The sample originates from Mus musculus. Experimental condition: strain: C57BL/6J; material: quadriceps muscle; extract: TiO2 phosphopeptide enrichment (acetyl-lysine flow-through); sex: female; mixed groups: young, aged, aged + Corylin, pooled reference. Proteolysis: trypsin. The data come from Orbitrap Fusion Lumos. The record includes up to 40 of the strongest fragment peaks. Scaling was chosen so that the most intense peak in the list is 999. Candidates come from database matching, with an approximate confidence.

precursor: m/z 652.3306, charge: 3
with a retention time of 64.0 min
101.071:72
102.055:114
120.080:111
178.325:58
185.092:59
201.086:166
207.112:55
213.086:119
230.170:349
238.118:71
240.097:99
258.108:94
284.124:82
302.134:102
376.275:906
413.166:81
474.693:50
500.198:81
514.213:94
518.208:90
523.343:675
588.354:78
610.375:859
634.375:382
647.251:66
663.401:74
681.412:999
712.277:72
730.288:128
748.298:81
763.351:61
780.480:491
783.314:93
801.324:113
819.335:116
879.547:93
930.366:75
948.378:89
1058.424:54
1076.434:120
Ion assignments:
y4: 681.41
y1: 376.28
y3: 610.38
y2: 523.34
y5: 780.48
whole tag: 230.17
AE internal: 201.09
b7-H2O: 730.29
b10: 1076.43
b2-H2O: 213.09
b8: 819.34
a1: 102.06
b8-H2O: 801.32
F immonium: 120.08
b3: 302.13
EQ-H2O internal: 240.10
EQ internal: 258.11
b5-H2O: 514.21
y6: 879.55
b9: 948.38
b3-H2O: 284.12
b4-H2O: 413.17
b7: 748.30
b9-H2O: 930.37
y4-H2O: 663.40
Q immonium: 101.07
b6: 647.25
b10-H2O: 1058.42
Best candidate: ETAETDTAEQVVASFK(tmt)
Assignment confidence: 0.99
Modifications: a TMT 6/10/11-plex tag on K16
Formula: C81[13C]4H136N19[15N]O32
Explained intensity: 85%
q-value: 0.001
Stretches of unproven order: E1-A3, E4-D6